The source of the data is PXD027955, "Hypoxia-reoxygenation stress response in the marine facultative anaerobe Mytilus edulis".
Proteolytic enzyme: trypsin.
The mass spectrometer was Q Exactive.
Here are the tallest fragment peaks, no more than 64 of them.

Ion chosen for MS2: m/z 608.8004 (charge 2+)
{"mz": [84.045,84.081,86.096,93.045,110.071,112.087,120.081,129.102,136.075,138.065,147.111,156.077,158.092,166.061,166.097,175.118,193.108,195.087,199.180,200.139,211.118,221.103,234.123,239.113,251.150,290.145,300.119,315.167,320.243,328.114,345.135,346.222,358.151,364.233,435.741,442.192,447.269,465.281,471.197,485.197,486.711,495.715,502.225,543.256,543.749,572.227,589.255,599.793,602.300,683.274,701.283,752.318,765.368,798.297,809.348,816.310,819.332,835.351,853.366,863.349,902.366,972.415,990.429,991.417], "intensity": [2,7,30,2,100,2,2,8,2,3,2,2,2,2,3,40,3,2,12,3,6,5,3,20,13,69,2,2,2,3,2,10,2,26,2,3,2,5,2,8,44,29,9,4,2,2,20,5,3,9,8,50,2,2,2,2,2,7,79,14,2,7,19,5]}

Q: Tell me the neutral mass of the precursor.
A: From (m/z − 1.00728) × 2 we get 1215.586 Da.

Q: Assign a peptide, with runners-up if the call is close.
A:
  LLHTYSPDDR - 0.99

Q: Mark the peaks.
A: imm(L/I) = 86.096, imm(H) = 110.071, imm(R-NH3) = 112.087, imm(Y) = 136.075, y1-NH3 = 158.092, y1 = 175.118, a2 = 199.180, int. HT-CO = 211.118, int. HT-H2O = 221.103, int. HT = 239.113, int. LH = 251.150, y2 = 290.145, int. SPD = 300.119, int. PDD = 328.114, b3-H2O = 346.222, b3 = 364.233, b4-H2O = 447.269, b4 = 465.281, y4-NH3 = 485.197, y8-H2O^2 = 486.711, y8^2 = 495.715, y4 = 502.225, y9-H2O^2 = 543.256, y9-NH3^2 = 543.749, y5-NH3 = 572.227, y5 = 589.255, parent-H2O^2 = 599.793, y6 = 752.318, y7-H2O = 835.351, y7 = 853.366, y8-H2O = 972.415, y8 = 990.429